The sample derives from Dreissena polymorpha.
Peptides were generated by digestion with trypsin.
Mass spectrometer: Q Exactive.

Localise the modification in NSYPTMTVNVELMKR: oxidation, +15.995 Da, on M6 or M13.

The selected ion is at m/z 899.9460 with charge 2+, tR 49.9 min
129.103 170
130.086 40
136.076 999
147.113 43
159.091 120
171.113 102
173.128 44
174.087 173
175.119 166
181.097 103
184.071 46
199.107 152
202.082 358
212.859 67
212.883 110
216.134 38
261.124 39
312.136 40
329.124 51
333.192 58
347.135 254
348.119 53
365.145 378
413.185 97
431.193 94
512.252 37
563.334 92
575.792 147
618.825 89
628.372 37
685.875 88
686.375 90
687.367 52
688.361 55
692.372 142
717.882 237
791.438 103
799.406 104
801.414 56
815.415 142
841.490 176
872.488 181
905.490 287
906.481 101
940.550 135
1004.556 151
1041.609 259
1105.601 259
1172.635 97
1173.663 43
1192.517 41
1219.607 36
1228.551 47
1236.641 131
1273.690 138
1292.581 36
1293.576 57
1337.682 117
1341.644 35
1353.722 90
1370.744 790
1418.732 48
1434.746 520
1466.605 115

NSYPTMTVNVELM[Oxidation]KR, with M13 as the site. The signal assigned to y7 at 905.490, y8 at 1004.556 and y9 at 1105.601 is compatible with M13 and not with M6.

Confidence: firm
Annotation: [(175.119, "y1"), (563.334, "y4"), (692.372, "y5"), (791.438, "y6"), (905.490, "y7"), (1004.556, "y8"), (1105.601, "y9"), (1236.641, "y10"), (618.825, "y10(2+)"), (1337.682, "y11"), (1434.746, "y12"), (717.882, "y12(2+)"), (799.406, "y13(2+)"), (202.082, "b2"), (365.145, "b3"), (841.490, "y7-64"), (940.550, "y8-64"), (1041.609, "y9-64"), (1219.607, "y10-17"), (1273.690, "y11-64"), (1370.744, "y12-64"), (685.875, "y12-64(2+)"), (184.071, "b2-18"), (347.135, "b3-18"), (348.119, "b3-17"), (174.087, "a2"), (171.113, "int(PT-28)"), (181.097, "int(PT-18)"), (199.107, "int(PT)"), (261.124, "int(YP)"), (431.193, "int(PTMT)"), (136.076, "imm. Y"), (686.375, "y12-64(2+) 13C")]